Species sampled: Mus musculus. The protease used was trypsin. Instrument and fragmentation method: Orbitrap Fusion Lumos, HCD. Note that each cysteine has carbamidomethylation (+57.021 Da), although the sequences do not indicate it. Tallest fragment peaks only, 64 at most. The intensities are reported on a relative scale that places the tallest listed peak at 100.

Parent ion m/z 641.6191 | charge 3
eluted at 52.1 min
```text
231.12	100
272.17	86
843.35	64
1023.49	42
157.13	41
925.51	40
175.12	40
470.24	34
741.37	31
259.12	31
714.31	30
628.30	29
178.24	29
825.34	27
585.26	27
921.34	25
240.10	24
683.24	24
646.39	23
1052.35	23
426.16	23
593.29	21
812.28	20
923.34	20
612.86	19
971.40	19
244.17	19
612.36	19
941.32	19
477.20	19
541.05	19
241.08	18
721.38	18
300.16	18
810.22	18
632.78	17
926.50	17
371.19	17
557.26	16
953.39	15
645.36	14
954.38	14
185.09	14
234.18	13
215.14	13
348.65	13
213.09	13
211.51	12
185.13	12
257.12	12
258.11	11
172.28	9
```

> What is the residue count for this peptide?
Length: 16 residues.

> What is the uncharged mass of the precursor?
Applying (m/z − 1.00728) × 3 yields 1921.835 Da.

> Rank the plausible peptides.
AIEQADLLQEEDES(ph)PR
How sure: 99%

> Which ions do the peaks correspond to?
{"157.13": "a2", "175.12": "y1", "185.13": "b2", "272.17": "y2", "300.16": "internal-ADL", "371.19": "internal-IEQ", "470.24": "y4-H3PO4", "585.26": "y5-H3PO4", "628.30": "b6", "683.24": "y5", "714.31": "y6-H3PO4", "741.37": "b7", "812.28": "y6", "843.35": "y7-H3PO4", "941.32": "y7", "971.40": "y8-H3PO4", "1052.35": "y8-NH3"}